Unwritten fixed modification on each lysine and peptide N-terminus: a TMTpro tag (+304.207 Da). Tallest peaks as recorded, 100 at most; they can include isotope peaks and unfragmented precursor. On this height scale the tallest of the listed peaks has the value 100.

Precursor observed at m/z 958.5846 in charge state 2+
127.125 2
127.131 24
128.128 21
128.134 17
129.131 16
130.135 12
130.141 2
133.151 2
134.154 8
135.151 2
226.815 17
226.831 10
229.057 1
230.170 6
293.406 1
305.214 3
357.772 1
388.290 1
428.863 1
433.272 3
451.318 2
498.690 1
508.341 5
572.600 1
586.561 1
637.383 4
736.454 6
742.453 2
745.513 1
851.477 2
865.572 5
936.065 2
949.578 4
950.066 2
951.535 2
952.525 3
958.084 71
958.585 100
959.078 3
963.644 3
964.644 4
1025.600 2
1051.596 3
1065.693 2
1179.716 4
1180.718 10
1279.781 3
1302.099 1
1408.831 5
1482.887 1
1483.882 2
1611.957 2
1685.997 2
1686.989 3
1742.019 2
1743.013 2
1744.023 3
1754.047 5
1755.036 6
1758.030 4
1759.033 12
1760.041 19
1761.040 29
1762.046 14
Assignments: 451.318: y1, 508.341: y2, 637.383: y3, 736.454: y4, 851.477: y5, 952.525: y6, 1051.596: y7, 1483.882: y8, 742.453: y8^2+, 433.272: b1, 865.572: b2, 964.644: b3, 1065.693: b4, 1180.718: b5, 1279.781: b6, 1408.831: b7, 949.578: precursor-H2O^2+, 950.066: precursor-NH3^2+, 958.585: precursor^2+, 305.214: tag ion, 127.125: reporter ion, 127.131: reporter ion, 128.128: reporter ion, 128.134: reporter ion, 129.131: reporter ion, 130.135: reporter ion, 130.141: reporter ion, 133.151: reporter ion, 134.154: reporter ion, 135.151: reporter ion, 959.078: precursor^2+ iso1
Putative IDs:
  QKVTDVEGK, 99%
Modifications: only the fixed ones | Mass error: -0.7 ppm | Explained intensity: 55% | Bond coverage: 8 of 8 | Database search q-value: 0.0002 | Precursor neutral mass: 1915.155 Da | Residues whose order the peaks leave open: none

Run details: Digest: trypsin. Acquisition instrument: Orbitrap Fusion Lumos.